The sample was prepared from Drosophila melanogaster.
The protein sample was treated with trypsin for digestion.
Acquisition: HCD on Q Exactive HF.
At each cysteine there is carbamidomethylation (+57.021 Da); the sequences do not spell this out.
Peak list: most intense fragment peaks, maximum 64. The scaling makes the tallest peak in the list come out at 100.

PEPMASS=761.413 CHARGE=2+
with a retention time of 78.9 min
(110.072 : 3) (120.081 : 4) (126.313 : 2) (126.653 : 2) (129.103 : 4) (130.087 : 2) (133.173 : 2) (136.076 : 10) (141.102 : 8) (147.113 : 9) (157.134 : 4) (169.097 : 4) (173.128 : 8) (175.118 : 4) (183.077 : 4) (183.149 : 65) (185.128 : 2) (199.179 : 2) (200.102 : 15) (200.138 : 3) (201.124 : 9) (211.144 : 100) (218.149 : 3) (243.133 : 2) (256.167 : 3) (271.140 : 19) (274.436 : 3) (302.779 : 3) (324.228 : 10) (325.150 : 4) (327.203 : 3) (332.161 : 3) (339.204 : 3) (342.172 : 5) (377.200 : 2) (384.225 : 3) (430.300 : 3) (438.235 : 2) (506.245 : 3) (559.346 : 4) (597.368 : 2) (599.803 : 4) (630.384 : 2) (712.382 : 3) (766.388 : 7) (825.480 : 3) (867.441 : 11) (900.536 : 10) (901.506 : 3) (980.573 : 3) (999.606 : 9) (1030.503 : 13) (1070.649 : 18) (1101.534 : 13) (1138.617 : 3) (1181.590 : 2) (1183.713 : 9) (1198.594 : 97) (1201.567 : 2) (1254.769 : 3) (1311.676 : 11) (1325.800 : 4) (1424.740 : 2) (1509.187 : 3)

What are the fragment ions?
175.12 [y1+] | 377.20 [y3+] | 506.25 [y4+] | 766.39 [y6+] | 867.44 [y7+] | 1030.50 [y8+] | 1101.53 [y9+] | 1198.59 [y10+] | 599.80 [y10++] | 1311.68 [y11+] | 1424.74 [y12+] | 211.14 [b2+] | 324.23 [b3+] | 183.15 [a2+] | 141.10 [int(PA-CO)] | 169.10 [int(PA)] | 243.13 [int(LE)] | 332.16 [int(PAY)] | 120.08 [Imm-F] | 136.08 [Imm-Y]

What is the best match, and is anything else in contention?
PLLPAYTFLEAMR (confidence 99%)